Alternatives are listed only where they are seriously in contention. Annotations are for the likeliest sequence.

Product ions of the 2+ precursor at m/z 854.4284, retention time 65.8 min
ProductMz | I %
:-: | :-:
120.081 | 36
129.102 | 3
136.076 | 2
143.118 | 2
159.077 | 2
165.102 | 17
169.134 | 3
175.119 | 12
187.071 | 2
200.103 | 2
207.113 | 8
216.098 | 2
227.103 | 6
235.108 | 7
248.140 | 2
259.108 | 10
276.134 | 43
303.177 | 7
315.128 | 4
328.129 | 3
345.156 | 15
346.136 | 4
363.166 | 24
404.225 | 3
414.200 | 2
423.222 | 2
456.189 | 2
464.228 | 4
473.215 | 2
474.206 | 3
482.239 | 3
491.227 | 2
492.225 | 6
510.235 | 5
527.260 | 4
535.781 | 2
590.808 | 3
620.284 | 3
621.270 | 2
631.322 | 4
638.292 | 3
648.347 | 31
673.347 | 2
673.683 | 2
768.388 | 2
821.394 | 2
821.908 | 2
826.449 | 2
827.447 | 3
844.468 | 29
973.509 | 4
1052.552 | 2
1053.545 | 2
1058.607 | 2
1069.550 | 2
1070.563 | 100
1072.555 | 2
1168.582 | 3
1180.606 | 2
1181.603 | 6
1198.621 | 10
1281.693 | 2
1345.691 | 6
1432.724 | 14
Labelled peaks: 175.12 y1 +R | 303.18 y2 +Q | 404.23 y3 +T | 648.35 y5 +PF | 844.47 y7 +PV | 973.51 y8 +E | 1070.56 y9 +P | 535.78 y9^2+ | 1198.62 y10 +Q | 1345.69 y11 +F | 673.35 y11^2+ | 1432.72 y12 +S | 276.13 b2 +FQ | 363.17 b3 +S | 510.24 b4 +F | 638.29 b5 +Q | 631.32 y5-NH3 | 827.45 y7-NH3 | 1052.55 y9-H2O | 1053.55 y9-NH3 | 1180.61 y10-H2O | 1181.60 y10-NH3 | 590.81 y10-H2O^2+ | 259.11 b2-NH3 | 345.16 b3-H2O | 346.14 b3-NH3 | 492.23 b4-H2O | 620.28 b5-H2O | 621.27 b5-NH3 | 248.14 a2 | 482.24 a4 | 207.11 int SF-CO | 216.10 int QS | 227.10 int PE | 235.11 int SF | 423.22 int PEPV | 491.23 int QSFQ | 120.08 imm F
Candidate peptides:
#1 FQSFQPEPVPFTQR: 0.99
Theoretical neutral mass: 1706.8417 Da; Intensity explained: 84%; Backbone bonds with an ion: 10 of 13; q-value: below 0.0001; Source protein: von Willebrand factor type A domain protein (MXAN_0776, Q1DE81); Precursor neutral mass: 1706.842 Da

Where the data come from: The analysed material came from Myxococcus xanthus DK 1622. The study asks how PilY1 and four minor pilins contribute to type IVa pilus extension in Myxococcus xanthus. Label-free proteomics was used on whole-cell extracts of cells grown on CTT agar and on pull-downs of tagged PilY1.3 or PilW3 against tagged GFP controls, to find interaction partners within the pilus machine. Experimental condition: strain: DK1622 derivative. Protein digestion was performed with trypsin. MS instrument: Q Exactive.